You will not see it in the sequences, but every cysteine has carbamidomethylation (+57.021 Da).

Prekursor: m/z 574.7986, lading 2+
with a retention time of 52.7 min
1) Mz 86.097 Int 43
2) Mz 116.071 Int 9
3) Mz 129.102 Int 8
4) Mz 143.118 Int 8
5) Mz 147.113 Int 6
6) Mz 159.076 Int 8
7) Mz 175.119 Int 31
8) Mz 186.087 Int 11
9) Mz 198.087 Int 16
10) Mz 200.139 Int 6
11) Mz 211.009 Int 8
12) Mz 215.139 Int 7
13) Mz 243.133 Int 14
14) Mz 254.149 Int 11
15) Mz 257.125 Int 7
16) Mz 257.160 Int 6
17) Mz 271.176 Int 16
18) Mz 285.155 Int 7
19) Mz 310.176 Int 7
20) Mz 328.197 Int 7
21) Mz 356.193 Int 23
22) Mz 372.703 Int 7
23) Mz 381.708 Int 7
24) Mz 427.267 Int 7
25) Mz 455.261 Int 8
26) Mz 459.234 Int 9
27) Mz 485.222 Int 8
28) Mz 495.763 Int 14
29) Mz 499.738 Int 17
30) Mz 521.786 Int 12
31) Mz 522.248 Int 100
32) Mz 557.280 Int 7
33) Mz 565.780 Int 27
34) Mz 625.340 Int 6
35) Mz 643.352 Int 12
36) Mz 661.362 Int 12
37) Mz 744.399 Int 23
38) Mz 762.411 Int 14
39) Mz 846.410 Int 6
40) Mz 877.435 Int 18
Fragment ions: 175.119 (y1) | 661.362 (y6) | 762.411 (y7) | 381.708 (y7 2+) | 877.435 (y8) | 495.763 (y9 2+) | 159.076 (b2) | 643.352 (y6-H2O) | 744.399 (y7-H2O) | 372.703 (y7-H2O 2+) | 254.149 (b3-H2O) | 86.097 (immonium L/I)
Best candidate: GTLDTSGVKDR
Probability correct: 99%
Runners-up: none in contention
Modified residues: none
Mass error: -0.6 ppm
Matched intensity: 35%
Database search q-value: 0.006
Precursor neutral mass: 1147.583 Da
Residues whose order the peaks leave open: G1-T2, S6-D10

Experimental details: The proteins had been digested by trypsin. For these measurements the instrument was Q Exactive and fragmentation was done by HCD.